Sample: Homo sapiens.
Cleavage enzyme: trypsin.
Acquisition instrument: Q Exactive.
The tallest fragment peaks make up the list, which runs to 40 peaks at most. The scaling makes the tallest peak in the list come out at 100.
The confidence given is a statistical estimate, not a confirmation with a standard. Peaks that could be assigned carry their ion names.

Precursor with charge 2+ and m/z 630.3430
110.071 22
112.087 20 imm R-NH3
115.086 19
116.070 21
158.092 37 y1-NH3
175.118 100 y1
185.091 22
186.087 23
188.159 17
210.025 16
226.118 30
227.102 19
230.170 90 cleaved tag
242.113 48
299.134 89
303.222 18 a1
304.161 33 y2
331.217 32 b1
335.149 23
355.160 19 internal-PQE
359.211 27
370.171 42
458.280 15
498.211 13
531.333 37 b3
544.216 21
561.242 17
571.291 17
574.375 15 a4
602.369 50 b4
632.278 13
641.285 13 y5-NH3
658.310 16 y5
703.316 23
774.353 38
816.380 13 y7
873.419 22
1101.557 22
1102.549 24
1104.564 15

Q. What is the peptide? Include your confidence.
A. (+229.16)-TLSAPQEER
Certainty: 99%

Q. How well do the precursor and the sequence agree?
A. Theoretical m/z 630.3433; mass error -0.5 ppm.

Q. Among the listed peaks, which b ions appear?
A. b1, b3 and b4.

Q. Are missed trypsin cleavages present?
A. Zero missed sites.

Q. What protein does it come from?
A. Protein PRRC2C (PRRC2C, Q9Y520), residues 903 to 911.